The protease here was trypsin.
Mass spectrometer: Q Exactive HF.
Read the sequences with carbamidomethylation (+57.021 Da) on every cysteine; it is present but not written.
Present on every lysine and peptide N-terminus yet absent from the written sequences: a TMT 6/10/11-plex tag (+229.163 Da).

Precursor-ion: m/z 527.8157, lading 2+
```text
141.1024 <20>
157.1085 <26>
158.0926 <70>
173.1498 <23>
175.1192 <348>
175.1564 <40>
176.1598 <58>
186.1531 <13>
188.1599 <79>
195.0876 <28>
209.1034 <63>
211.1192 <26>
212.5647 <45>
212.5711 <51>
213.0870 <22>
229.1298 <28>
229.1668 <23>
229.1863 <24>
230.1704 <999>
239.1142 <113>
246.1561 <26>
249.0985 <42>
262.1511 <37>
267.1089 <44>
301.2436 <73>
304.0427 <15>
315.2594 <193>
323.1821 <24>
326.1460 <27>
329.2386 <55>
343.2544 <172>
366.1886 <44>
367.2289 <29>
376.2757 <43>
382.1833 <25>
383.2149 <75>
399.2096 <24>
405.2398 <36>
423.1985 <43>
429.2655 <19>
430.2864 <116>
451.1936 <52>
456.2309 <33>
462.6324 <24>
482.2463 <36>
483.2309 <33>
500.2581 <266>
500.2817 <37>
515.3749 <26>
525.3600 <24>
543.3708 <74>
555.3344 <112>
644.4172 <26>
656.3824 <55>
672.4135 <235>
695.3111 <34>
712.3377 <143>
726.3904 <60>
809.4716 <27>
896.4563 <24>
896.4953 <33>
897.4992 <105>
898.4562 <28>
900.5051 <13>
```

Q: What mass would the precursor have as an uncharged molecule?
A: In daltons, 1053.617, from (m/z − 1.00728) × 2.

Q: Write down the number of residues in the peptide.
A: 7 residues long.

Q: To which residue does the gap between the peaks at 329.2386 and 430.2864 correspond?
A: Delta = 101.0478; match: threonine (T) (residue mass 101.0477).

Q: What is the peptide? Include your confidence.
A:
1. VTIEHAR: 99%

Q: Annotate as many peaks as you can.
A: intact tag = 230.1704; y(1)+ = 175.1192; b(4)+ = 672.4135; b(2)+ = 430.2864; y(3)+ = 383.2149; b(3)+ = 543.3708; a(1)+ = 301.2436; y(1)-NH3+ = 158.0926; y(6)+ = 726.3904; b(1)+ = 329.2386; y(3)-NH3+ = 366.1886; b(5)++ = 405.2398; y(2)-NH3+ = 229.1298; b(5)+ = 809.4716; a(4)+ = 644.4172; y(2)+ = 246.1561; a(3)+ = 515.3749; y(1)-H2O+ = 157.1085; b(3)-H2O+ = 525.3600
Another precursor seems to contribute: IPDTHSR, charge 2, m/z 527.80; its peaks: y(2)+ = 262.1511; y(3)+ = 399.2096; y(4)+ = 500.2581; b(3)+ = 555.3344; b(4)+ = 656.3824; y(6)+ = 712.3377